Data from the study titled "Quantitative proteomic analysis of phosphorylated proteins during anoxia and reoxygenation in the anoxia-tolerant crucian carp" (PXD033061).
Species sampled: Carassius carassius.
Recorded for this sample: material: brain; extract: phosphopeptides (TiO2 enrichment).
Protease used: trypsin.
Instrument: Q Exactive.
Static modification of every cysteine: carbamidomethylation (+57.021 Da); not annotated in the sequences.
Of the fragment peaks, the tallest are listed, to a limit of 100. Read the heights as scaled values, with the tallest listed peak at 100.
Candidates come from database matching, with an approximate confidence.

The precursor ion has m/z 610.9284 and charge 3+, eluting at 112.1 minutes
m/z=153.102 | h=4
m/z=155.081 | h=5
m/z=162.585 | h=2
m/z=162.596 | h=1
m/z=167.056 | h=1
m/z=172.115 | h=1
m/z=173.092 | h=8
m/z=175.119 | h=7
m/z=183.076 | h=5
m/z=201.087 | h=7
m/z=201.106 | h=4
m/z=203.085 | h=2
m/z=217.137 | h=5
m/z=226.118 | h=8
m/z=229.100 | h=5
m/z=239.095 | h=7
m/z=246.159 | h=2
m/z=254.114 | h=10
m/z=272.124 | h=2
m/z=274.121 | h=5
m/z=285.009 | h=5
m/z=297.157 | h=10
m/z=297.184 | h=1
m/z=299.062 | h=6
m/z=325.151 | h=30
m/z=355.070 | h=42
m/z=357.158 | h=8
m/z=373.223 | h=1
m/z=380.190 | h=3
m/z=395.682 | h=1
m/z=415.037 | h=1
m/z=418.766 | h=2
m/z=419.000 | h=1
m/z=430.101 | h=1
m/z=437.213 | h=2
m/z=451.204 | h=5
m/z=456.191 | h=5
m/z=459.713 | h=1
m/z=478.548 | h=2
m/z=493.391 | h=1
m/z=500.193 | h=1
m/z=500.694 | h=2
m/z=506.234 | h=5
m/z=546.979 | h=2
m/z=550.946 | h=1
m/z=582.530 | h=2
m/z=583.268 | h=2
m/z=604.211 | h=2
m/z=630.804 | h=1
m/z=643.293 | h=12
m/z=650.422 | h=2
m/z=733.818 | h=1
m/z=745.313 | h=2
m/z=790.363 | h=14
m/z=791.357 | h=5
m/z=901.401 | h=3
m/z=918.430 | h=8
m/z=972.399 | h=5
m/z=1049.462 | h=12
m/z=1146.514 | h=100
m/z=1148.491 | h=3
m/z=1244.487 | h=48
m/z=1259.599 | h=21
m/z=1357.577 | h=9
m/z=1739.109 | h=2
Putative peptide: EAAAMLPMQFHS(+79.97)FDR
Posterior probability: 99%
Close rivals: none found
Mods: phosphorylation on S12
Calculated monoisotopic mass: 1829.7630 Da
Intensity explained: 68%
Cleavages seen: 7 of 14
Neutral mass: 1829.763 Da
Order not shown by the fragments: E1-A2, A4-M5, P7-H11, F13-D14
Fragment annotation:
mz,ion
175.119,y1
437.213,y3
604.211,y4
1244.487,y9
1357.577,y10
201.087,b2
272.124,b3
506.234,y4-98
643.293,y5-98
790.363,y6-98
395.682,y6-98^2+
459.713,y7-98^2+
500.193,y7-17^2+
1049.462,y8-98
1146.514,y9-98
1259.599,y10-98
183.076,b2-18
254.114,b3-18
325.151,b4-18
456.191,b5-18
173.092,a2
201.106,internal-PM-28
203.085,internal-AM
229.100,internal-PM
274.121,internal-AAM
357.158,internal-PMQ
430.101,internal-S(+79.97)FD